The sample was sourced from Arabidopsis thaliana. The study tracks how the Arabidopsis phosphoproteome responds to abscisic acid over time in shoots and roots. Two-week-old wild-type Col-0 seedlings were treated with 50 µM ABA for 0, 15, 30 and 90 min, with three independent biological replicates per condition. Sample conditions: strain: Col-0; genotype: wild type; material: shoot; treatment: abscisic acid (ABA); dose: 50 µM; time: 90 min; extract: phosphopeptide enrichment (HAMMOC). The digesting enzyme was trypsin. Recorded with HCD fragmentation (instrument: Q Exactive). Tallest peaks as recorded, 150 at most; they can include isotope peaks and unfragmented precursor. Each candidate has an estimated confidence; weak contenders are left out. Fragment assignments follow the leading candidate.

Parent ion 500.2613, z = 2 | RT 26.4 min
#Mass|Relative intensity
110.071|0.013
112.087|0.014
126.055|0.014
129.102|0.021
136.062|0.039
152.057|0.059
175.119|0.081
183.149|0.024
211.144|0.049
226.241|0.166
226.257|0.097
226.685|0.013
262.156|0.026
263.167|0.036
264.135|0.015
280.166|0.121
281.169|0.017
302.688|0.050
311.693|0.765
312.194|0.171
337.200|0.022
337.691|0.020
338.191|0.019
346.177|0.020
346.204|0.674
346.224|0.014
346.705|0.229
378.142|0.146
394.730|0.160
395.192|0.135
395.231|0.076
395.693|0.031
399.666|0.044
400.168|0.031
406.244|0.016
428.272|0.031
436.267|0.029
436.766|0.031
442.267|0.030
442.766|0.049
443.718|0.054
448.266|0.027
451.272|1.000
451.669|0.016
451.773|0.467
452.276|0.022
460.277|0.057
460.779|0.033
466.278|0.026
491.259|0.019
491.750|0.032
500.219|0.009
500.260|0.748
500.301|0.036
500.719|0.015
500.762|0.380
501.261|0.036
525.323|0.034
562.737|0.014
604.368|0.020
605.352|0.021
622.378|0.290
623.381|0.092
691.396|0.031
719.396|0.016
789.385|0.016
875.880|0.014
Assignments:
- precursor-H3PO4++, 451.272
- y5++, 311.693
- precursor++, 500.260
- y6-H3PO4++, 346.204
- precursor-H3PO4++ M+1, 451.773
- precursor++ M+1, 500.762
- y5, 622.378
- y6-H3PO4++ M+1, 346.705
- y5++ M+1, 312.194
- y7-H3PO4++, 394.730
- b3, 378.142
- y6++, 395.192
- b3-H3PO4, 280.166
- y5 M+1, 623.381
- y1, 175.119
- y7-H3PO4++ M+1, 395.231
- y7++, 443.718
- b2, 211.144
- y4++, 263.167
- precursor++ M+2, 501.261
- y4, 525.323
- precursor-NH3++, 491.750
- y6-H3PO4, 691.396
- y3, 428.272
- y6++ M+1, 395.693
- int. PPPR, 448.266
- a2, 183.149
- precursor-H3PO4++ M+2, 452.276
- y5-NH3, 605.352
- precursor-H2O++, 491.259
- b3-H3PO4 M+1, 281.169
- imm(R-NH3), 112.087
Match: LPS(+79.97)PPPRR
ID confidence: 0.99
PTMs: phosphorylation on S3 | Calculated monoisotopic mass: 998.5063 Da | Share of listed intensity explained: 84% | Backbone bonds with an ion: 6 of 7 | Neutral mass: 998.508 Da